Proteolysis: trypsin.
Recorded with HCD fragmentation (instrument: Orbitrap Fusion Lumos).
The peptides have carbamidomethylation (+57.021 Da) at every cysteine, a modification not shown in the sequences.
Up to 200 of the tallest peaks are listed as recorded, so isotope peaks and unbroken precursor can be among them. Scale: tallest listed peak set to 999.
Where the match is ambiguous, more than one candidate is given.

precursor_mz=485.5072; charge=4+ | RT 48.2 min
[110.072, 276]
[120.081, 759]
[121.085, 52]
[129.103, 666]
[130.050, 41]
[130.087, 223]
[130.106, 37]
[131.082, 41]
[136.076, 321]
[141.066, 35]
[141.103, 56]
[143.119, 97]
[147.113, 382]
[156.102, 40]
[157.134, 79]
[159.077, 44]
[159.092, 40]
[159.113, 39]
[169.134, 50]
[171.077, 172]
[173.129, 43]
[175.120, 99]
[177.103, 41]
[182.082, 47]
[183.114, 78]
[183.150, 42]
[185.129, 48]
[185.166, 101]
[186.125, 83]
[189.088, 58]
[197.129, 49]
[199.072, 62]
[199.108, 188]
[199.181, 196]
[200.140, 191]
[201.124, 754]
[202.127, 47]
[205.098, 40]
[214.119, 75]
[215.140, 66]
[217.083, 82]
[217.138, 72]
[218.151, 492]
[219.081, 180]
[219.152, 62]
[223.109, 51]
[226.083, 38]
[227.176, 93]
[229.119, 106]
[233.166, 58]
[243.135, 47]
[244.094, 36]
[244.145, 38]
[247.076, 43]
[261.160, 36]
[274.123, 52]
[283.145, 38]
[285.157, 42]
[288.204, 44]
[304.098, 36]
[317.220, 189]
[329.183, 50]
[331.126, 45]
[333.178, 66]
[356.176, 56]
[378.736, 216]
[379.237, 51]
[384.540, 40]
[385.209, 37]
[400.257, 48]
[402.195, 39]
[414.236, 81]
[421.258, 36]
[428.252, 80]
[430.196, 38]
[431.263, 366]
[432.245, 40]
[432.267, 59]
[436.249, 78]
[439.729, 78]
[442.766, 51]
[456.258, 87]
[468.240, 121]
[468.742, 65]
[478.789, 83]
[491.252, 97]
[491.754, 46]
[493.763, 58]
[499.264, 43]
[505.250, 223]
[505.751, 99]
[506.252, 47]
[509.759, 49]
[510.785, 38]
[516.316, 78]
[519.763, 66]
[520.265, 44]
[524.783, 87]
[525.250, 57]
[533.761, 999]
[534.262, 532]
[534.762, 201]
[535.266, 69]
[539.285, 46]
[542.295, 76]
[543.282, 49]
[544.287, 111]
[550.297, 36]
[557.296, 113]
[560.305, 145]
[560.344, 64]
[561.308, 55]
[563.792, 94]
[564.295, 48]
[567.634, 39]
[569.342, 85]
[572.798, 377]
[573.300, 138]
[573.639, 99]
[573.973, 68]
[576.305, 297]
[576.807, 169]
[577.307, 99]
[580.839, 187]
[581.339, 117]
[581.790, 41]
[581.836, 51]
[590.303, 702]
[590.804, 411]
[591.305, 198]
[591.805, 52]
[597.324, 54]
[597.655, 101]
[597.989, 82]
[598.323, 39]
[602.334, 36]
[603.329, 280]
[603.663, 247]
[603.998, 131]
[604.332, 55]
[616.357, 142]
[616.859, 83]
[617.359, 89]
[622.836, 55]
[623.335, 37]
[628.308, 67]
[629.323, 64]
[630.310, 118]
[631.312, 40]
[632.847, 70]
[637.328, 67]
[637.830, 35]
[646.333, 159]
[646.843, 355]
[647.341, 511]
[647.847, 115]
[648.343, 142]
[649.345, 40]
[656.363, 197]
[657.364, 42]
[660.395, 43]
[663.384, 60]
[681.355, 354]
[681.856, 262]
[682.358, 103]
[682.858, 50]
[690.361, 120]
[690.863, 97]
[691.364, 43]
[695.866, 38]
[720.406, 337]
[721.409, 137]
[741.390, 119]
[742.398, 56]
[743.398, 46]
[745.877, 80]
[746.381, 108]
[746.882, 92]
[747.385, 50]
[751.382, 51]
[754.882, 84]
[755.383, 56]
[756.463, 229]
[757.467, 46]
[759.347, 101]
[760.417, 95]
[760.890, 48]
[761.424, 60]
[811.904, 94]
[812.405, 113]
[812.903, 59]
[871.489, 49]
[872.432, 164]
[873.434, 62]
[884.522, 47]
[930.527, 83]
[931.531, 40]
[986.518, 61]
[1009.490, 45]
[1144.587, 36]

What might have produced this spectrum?
MNRLDELHGLLSENVAK (0.99)

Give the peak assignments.
- imm. H, 110.07
- y1-H2O, 129.10
- y1-NH3, 130.09
- y1-H2O iso1, 130.11
- y1, 147.11
- y3^2+, 159.11
- internal-NV-CO, 186.13
- internal-SE-CO, 189.09
- internal-SE-H2O, 199.07
- internal-LL-CO, 199.18
- y2-H2O, 200.14
- y2-NH3, 201.12
- y2-NH3 iso1, 202.13
- internal-NV, 214.12
- internal-EL-CO, 215.14
- internal-SE, 217.08
- y2, 218.15
- y2 iso1, 219.15
- internal-EN-H2O, 226.08
- internal-LL, 227.18
- internal-LD, 229.12
- internal-EL, 243.14
- internal-EN, 244.09
- internal-NVA, 285.16
- y3, 317.22
- internal-SEN, 331.13
- b9^3+, 356.18
- y14^4+, 385.21
- b3, 402.20
- y4-NH3, 414.24
- internal-LHGL, 421.26
- y8-H2O^2+, 428.25
- internal-SENV, 430.20
- y4, 431.26
- y4 iso1, 432.27
- internal-NRLD, 499.26
- b8^2+, 505.25
- b8^2+ iso1, 505.75
- b8^2+ iso2, 506.25
- b9-NH3^2+, 525.25
- b9^2+, 533.76
- b9^2+ iso1, 534.26
- b9^2+ iso2, 534.76
- b9^2+ iso3, 535.27
- y5-H2O, 542.30
- y5-NH3, 543.28
- y5, 560.31
- y5 iso1, 561.31
- b10-NH3^2+, 581.79
- b10^2+, 590.30
- b10^2+ iso1, 590.80
- b10^2+ iso2, 591.31
- b10^2+ iso3, 591.81
- y16^3+, 603.33
- y16^3+ iso1, 603.66
- y16^3+ iso2, 604.00
- y16^3+ iso3, 604.33
- y6-H2O, 629.32
- b5, 630.31
- b5 iso1, 631.31
- b11^2+, 646.84
- y6, 647.34
- y6 iso1, 648.34
- y6 iso2, 649.35
- b12-H2O^2+, 681.36
- b12-H2O^2+ iso1, 681.86
- b12-H2O^2+ iso2, 682.36
- b12-H2O^2+ iso3, 682.86
- b12^2+, 690.36
- b12^2+ iso1, 690.86
- b12^2+ iso2, 691.36
- b13-H2O^2+, 745.88
- b13-H2O^2+ iso1, 746.38
- b13-H2O^2+ iso2, 746.88
- b13-H2O^2+ iso3, 747.39
- b13^2+, 754.88
- b13^2+ iso1, 755.38
- b6, 759.35
- y7, 760.42
- y7 iso1, 761.42
- b14^2+, 811.90
- b14^2+ iso1, 812.41
- b14^2+ iso2, 812.90
- b7, 872.43
- b7 iso1, 873.43
- y9, 930.53
- y9 iso1, 931.53
- b8, 1009.49